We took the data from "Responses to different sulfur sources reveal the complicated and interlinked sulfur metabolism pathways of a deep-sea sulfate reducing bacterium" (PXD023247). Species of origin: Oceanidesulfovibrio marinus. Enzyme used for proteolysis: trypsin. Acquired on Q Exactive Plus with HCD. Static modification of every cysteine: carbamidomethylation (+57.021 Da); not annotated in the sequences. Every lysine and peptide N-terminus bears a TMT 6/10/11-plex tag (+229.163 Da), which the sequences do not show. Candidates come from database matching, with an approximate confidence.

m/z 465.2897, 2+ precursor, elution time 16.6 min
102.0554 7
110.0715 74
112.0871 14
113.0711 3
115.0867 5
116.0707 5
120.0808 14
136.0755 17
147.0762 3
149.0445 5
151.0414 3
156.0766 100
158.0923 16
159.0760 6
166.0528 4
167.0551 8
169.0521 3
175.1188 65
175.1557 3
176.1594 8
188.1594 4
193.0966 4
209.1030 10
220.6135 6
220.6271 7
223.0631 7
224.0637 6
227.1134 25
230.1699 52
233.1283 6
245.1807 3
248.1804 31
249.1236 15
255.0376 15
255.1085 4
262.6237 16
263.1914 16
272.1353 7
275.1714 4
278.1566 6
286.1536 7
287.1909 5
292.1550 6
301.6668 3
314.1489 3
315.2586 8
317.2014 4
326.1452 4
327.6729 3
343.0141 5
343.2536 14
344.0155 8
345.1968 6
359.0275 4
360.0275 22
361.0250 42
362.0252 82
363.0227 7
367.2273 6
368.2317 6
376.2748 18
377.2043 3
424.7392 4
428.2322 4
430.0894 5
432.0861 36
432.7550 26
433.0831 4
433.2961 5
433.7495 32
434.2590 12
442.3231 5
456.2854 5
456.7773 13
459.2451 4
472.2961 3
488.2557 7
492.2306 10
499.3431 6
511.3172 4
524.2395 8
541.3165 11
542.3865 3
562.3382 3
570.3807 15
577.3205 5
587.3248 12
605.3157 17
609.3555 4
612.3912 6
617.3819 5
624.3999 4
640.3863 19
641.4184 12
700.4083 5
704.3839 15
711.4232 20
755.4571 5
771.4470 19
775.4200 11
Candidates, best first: {"LVGAANR": "high, 99%"}
Molecular formula: C37[13C]4H73N12[15N]O11 | Calculated mass: 928.5657 Da | Error: -0.9 ppm | Bonds covered: 6 of 6 | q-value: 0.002 | Order taken from the database: none
Peak identities: 175.1188 is y1; 230.1699 is intact tag; 158.0923 is y1-17; 570.3807 is b4; 112.0871 is immonium R-17; 343.2536 is b1; 456.7773 is parent-17^2; 587.3248 is y6; 641.4184 is b5; 315.2586 is a1; 272.1353 is y2-17; 488.2557 is y5; 499.3431 is b3; 442.3231 is b2; 456.2854 is parent-18^2; 755.4571 is b6; 542.3865 is a4